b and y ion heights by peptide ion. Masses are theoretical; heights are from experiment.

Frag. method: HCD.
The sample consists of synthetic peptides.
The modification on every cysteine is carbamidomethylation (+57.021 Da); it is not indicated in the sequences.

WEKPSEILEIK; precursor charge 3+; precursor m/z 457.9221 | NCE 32
147.113 <60> y1,
260.197 <77> y2,
316.129 <4> b2,
389.239 <14> y3,
464.771 <43> y8 2+,
502.324 <41> y4,
528.819 <17> y9 2+,
593.340 <17> y10 2+,
615.408 <23> y5,
744.450 <11> y6,
757.352 <7> b6,
831.482 <17> y7,
870.436 <4> b7,
928.535 <100> y8

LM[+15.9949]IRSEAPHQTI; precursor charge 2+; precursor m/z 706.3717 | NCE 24
132.102 <2> y1,
361.208 <11> y3,
457.742 <3> b8 2+,
498.267 <4> y4,
526.271 <19> b9 2+,
530.312 <2> b4,
576.312 <10> y10 2+,
590.301 <100> b10 2+,
595.320 <26> y5,
640.824 <82> b11 2+,
649.830 <9> y11 2+,
666.357 <7> y6,
746.387 <10> b6,
817.424 <32> b7,
914.476 <5> b8,
1051.535 <23> b9

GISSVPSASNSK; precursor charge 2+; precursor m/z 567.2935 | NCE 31
147.113 <9> y1,
171.113 <14> b2,
234.145 <2> y2,
258.145 <6> b3,
345.177 <3> b4,
345.674 <9> y7 2+,
348.188 <3> y3,
395.209 <1> y8 2+,
435.220 <3> y4,
444.245 <4> b5,
506.257 <4> y5,
593.289 <7> y6,
690.342 <100> y7,
789.410 <6> y8,
876.442 <5> y9,
963.474 <12> y10

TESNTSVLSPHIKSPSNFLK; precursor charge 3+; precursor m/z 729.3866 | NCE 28
147.113 <5> y1,
231.098 <75> b2,
260.197 <4> y2,
318.130 <12> b3,
432.173 <4> b4,
533.220 <7> b5,
585.835 <8> y10 2+,
634.362 <22> y11 2+,
677.878 <24> y12 2+,
705.393 <7> y6,
734.420 <42> y13 2+,
783.954 <24> y14 2+,
792.425 <10> y7,
827.470 <58> y15 2+,
833.426 <2> b16 2+,
877.994 <34> y16 2+,
920.520 <11> y8,
935.015 <19> y17 2+,
978.531 <100> y18 2+,
1033.604 <3> y9,
1043.052 <3> y19 2+,
1267.716 <7> y11,
1354.748 <3> y12,
1467.832 <1> y13

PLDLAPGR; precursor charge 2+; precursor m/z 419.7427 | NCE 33
175.119 <15> y1,
211.144 <18> b2,
326.171 <29> b3,
329.193 <26> y3,
400.230 <25> y4,
439.255 <3> b4,
510.292 <2> b5,
513.314 <56> y5,
628.341 <100> y6,
741.425 <51> y7